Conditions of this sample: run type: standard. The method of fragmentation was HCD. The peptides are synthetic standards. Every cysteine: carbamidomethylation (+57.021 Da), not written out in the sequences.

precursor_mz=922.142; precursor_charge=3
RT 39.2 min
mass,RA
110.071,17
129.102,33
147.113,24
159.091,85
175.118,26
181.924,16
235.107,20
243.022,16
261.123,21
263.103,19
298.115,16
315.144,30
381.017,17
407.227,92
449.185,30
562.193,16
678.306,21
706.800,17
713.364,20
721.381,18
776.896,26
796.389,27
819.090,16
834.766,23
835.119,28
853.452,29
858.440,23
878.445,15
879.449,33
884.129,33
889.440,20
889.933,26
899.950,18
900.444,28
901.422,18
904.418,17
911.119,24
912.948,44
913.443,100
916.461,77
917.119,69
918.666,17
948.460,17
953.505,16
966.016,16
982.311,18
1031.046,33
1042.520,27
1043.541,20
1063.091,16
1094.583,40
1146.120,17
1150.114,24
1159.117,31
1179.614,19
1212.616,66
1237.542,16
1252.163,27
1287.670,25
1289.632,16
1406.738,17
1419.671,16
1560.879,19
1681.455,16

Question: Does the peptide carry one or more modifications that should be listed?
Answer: No.

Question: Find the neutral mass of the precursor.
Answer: M = (m/z − 1.00728) × 3 = 2763.404 Da.

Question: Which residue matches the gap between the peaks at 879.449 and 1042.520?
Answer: For a gap of 163.071, the match is tyrosine (Y), with residue mass 163.063.

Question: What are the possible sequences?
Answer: {"DFWQKELLINHQGIYTNEKPYK": "high"}

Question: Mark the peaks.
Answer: y1+ 147.113, y3+ 407.227, y7+ 879.449, y8+ 1042.520, y10+ 1212.616, y13++ 796.389, y16++ 966.016, y18++ 1094.583, b2+ 263.103, b3+ 449.185, b10+ 1287.670, b12++ 776.896, b19++ 1179.614, y1-H2O+ 129.102, y19-NH3++ 1150.114, b11-H2O+ 1406.738, b14-NH3++ 853.452, a2+ 235.107, precursor-NH3+++ 916.461, internal PY 261.123, internal WQ 315.144, Imm-H 110.071, Imm-W 159.091

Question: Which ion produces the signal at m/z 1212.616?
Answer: That's y10+ at m/z 1212.616, in other words the last 10 residues (GIYTNEKPYK), charge 1+.

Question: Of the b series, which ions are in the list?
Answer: b2, b3, b10, b12 and b19.